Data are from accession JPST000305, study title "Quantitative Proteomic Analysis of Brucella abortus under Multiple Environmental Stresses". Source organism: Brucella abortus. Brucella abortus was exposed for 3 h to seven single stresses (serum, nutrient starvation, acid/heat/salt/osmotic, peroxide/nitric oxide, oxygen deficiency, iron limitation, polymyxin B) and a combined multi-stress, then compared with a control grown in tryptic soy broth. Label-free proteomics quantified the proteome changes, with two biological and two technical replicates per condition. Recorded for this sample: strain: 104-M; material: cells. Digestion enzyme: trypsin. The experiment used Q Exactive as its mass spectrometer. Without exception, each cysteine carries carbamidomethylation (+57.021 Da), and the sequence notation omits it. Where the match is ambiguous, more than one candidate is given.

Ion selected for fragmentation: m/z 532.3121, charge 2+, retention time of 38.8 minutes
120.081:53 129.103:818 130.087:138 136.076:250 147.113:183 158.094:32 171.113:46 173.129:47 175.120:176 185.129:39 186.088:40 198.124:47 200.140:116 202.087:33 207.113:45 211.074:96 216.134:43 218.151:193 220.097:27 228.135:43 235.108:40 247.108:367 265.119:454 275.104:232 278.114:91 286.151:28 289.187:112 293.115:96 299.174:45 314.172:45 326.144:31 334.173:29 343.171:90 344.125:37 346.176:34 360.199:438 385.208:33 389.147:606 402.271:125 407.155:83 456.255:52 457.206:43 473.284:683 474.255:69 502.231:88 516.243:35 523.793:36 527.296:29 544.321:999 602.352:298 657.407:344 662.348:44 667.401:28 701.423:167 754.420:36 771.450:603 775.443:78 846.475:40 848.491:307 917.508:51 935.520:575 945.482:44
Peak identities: {"y1-18": 129.10, "y9": 935.52, "y8": 848.49, "y6": 602.35, "y2": 218.15, "y1": 147.11, "y7": 701.42, "y1-17": 130.09, "y4": 402.27, "y2-18": 200.14, "y3": 289.19, "b7": 775.44, "imm F": 120.08, "b9": 917.51, "b2-18": 198.12, "internal-AEL": 314.17, "b6": 662.35, "b2": 216.13, "b8": 846.48, "prec-17(2+)": 523.79, "b3-17": 346.18, "internal-AELA": 385.21}
Best match: KSFVAELAAK
Match confidence: near certain, 99%
Could also be: none in contention
Formula: C49H82N12O14
Monoisotopic mass: 1062.6073 Da
Mass error: +2.2 ppm
Intensity explained: 35%
Order not shown by the fragments: A5-E6
Looks chimeric with: EYNLALGQR/2 at m/z 532.28, with y1 175.12, b2 293.12, y3 360.20, b3 407.16, y4 473.28, y5 544.32, y6 657.41, y7 771.45